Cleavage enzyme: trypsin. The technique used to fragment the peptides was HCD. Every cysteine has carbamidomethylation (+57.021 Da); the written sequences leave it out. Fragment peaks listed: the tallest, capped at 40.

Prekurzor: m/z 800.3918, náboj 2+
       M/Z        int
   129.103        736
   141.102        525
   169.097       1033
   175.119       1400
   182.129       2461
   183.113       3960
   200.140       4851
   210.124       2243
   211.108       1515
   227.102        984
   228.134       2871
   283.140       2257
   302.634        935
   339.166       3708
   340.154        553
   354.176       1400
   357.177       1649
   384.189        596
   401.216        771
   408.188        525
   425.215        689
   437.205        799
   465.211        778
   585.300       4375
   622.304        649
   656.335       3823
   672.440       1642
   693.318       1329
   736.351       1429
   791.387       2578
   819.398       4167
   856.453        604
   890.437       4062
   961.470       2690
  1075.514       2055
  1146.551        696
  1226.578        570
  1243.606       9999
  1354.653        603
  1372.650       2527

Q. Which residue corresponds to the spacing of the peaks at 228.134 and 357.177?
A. Gap 129.043: glutamate (E), residue mass 129.043.

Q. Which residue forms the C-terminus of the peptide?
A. The residue is arginine (R).

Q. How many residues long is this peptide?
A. A total of 15 residues.

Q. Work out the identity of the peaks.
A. 175.12 [y1 +R], 401.22 [y3 +PE], 585.30 [y5 +PS], 656.34 [y6 +A], 819.40 [y7 +Y], 890.44 [y8 +A], 961.47 [y9 +A], 1075.51 [y10 +N], 1146.55 [y11 +A], 1243.61 [y12 +P], 622.30 [y12^2], 1372.65 [y13 +E], 228.13 [b2 +QV], 357.18 [b3 +E], 384.19 [y3-NH3], 1226.58 [y12-NH3], 210.12 [b2-H2O], 211.11 [b2-NH3], 339.17 [b3-H2O], 340.15 [b3-NH3], 437.21 [b4-NH3], 693.32 [b7-NH3], 200.14 [a2], 791.39 [prec-H2O^2], 141.10 [internal-PA-CO], 169.10 [internal-PA], 227.10 [internal-EP], 283.14 [internal-PAN], 354.18 [internal-PANA], 425.22 [internal-PANAA]

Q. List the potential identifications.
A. QVEPANAAYAPSPER (confidence 99%)

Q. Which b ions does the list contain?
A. b2 and b3.

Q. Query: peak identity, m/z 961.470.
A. It is y9 at m/z 961.470: the last 9 residues (AAYAPSPER), charge 1+.

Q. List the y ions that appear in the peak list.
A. y1, y3, y5, y6, y7, y8, y9, y10, y11, y12 and y13.